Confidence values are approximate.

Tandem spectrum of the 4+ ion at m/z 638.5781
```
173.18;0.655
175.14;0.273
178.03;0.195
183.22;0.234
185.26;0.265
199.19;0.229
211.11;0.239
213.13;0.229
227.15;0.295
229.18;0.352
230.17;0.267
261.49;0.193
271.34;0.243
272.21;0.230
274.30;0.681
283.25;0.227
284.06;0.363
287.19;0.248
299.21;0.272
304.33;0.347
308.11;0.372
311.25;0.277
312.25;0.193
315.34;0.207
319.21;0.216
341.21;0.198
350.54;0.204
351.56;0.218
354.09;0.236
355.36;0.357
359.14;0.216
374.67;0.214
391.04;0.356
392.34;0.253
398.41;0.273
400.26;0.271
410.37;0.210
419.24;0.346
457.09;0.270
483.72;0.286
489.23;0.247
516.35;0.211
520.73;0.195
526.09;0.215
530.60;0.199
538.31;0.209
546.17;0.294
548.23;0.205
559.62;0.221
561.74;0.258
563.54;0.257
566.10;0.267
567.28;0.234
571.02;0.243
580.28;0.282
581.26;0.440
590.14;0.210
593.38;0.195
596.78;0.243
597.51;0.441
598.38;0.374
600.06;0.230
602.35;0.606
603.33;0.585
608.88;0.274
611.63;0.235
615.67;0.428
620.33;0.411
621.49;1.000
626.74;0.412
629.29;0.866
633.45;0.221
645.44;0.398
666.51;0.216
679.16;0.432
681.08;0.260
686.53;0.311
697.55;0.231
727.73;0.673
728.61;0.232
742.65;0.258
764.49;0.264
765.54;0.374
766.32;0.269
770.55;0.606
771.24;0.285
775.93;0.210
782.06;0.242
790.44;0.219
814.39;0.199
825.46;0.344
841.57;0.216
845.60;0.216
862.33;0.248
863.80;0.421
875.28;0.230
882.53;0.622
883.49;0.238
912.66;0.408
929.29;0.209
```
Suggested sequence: KAVLNAVESVSPDAAESLHSFSHR
Est. probability: 0.99
Elemental formula: C110H175N33O37
Calculated monoisotopic mass: 2550.2827 Da
Precursor mass error: +0.2 ppm
Explained intensity: 15%
Bond coverage: 9 of 23
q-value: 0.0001
Measured neutral mass: 2550.283 Da
Order taken from the database: K1-A6, V7-E8, D13-L18, S20-H23
Peak identities: 727.73 y13 2+; 770.55 y6; 597.51 b6; 679.16 y12 2+; 912.66 b9; 825.46 b8; 771.24 y14 2+; 175.14 y1; 299.21 b3 or b6 2+; 457.09 b9 2+; 271.34 a3; 633.45 y5

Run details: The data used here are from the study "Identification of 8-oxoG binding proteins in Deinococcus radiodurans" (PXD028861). The analysed material came from Deinococcus radiodurans R1 = ATCC 13939 = DSM 20539. Enzyme used for proteolysis: trypsin. Ions fragmented via HCD. Low-resolution MS/MS; allow 0.5 m/z on fragment masses.